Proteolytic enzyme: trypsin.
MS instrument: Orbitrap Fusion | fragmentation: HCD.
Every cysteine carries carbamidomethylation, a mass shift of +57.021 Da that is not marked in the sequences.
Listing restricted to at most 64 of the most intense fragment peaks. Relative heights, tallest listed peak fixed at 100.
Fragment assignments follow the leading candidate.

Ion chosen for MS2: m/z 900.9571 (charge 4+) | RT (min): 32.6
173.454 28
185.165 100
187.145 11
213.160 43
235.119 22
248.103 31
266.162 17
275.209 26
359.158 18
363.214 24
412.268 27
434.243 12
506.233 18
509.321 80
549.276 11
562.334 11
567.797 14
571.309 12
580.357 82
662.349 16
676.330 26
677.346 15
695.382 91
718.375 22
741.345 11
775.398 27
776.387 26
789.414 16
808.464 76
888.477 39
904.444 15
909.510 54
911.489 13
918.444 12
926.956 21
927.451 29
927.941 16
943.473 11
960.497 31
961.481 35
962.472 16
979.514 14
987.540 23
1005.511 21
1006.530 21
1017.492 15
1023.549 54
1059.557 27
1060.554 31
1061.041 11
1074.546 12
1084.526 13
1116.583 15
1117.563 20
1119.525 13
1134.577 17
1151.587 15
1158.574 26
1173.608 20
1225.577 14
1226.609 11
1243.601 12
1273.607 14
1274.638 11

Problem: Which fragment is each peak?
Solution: y2 at 275.209, y3 at 412.268, y4 at 509.321, y5 at 580.357, y6 at 695.382, y7 at 808.464, y8 at 909.510, y9 at 1023.549, y16++ at 926.956, y19++ at 1084.526, b2 at 213.160, b5 at 571.309, b6 at 718.375, b7 at 775.398, b8 at 888.477, b9 at 987.540, b10 at 1116.583, b11 at 1173.608, b17++ at 943.473, b19++ at 1060.554, b22++ at 1225.577, y9-NH3 at 1006.530, y10-NH3 at 1134.577, y10-NH3++ at 567.797, y16-NH3++ at 918.444, a2 at 185.165, internal PH at 235.119, internal HK at 266.162, internal N[Deamidated]DK at 359.158, internal PHK at 363.214, y16++ M+1 at 927.451

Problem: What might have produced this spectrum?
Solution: VLN[Deamidated]DKFGIVEGLM[Oxidation]TTIHAYTNDQNTLDAPHKK
How sure: fairly confident, 95%

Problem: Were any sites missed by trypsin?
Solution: 2 left uncut: after K5 and K31.